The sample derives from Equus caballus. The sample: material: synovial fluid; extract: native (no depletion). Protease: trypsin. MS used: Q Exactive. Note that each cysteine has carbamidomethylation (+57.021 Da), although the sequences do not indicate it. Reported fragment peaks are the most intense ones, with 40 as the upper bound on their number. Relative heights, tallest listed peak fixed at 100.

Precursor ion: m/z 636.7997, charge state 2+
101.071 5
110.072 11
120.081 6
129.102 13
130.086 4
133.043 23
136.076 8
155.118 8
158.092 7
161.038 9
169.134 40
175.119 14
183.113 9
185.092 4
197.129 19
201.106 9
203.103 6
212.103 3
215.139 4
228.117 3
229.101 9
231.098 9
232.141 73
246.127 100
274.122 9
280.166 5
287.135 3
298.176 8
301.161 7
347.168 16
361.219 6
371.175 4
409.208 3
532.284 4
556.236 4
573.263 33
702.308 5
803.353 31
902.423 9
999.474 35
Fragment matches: a(2) at 246.127 | y(2) at 232.141 | internal-PV-CO at 169.134 | y(9) at 999.474 | y(5) at 573.263 | y(7) at 803.353 | a(1) at 133.043 | internal-PV at 197.129 | y(3) at 347.168 | y(1) at 175.119 | internal-TE at 231.098 | b(2) at 274.122 | y(8) at 902.423 | internal-PVT at 298.176 | y(1)-NH3 at 158.092 | internal-TE-CO at 203.103 | y(6) at 702.308 | internal-PVT-H2O at 280.166 | y(5)-NH3 at 556.236 | b(3) at 371.175 | y(5)²⁺ at 287.135
Proposed sequence: CLPVTEPEN(+0.98)GR 99%
PTMs: deamidation on N9 | Molecular formula: C52H85N15O20S | Calculated monoisotopic mass: 1271.5816 Da | Mass error: +2.5 ppm | From protein: Complement factor H (CFH, F7E3H8) | Location: 154-164 | Taxon: Equus caballus | Measured neutral mass: 1271.585 Da | Residues whose order the peaks leave open: C1-L2, P7-E8